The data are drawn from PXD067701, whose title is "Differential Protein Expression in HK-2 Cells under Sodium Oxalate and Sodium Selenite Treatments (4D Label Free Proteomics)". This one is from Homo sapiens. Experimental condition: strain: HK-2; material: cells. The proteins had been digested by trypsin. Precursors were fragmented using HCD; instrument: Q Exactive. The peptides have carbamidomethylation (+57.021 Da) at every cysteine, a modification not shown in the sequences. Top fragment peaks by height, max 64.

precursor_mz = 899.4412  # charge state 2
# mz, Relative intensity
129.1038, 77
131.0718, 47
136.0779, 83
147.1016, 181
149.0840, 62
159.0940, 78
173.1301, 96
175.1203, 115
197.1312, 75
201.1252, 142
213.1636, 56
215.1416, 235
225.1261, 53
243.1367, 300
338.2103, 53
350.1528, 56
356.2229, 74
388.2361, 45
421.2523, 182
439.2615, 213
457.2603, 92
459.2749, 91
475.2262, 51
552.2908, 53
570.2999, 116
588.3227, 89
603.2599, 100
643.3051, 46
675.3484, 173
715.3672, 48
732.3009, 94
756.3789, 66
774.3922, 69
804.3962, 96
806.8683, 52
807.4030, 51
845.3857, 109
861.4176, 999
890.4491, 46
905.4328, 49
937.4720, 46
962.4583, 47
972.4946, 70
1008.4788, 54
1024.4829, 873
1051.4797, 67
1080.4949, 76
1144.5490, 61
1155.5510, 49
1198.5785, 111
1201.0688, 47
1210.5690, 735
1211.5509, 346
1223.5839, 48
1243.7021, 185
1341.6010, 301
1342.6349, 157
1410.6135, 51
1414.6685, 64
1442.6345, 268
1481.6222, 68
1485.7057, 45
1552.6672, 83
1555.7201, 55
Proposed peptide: ELLTMW[+15.9949]FGESEANVR [moderate, 75%] / ELLTM[+15.9949]WFGESEANVR [very weak, 25%]
The fragments leave the site open.
Protein: Transitional endoplasmic reticulum ATPase (VCP, P55072) | Residues: 546-560
Explained peaks for the first candidate: y1 +R (175.12), y3 +NV (388.24), y4 +A (459.27), y6 +SE (675.35), y7 +E (804.40), y8 +G (861.42), y9 +F (1008.48), y11 +MW[+15.9949] (1341.60), y12 +T (1442.63), y13 +L (1555.72), b2 +EL (243.14), b3 +L (356.22), b4 +T (457.26), b5 +M (588.32), b7 +W[+15.9949]F (937.47), b10 +GES (1210.57), b12 +EA (1410.61), b2-H2O (225.13), b3-H2O (338.21), b4-H2O (439.26), b5-H2O (570.30), a2 (215.14), W[+15.9949]F internal (350.15), immonium W (159.09)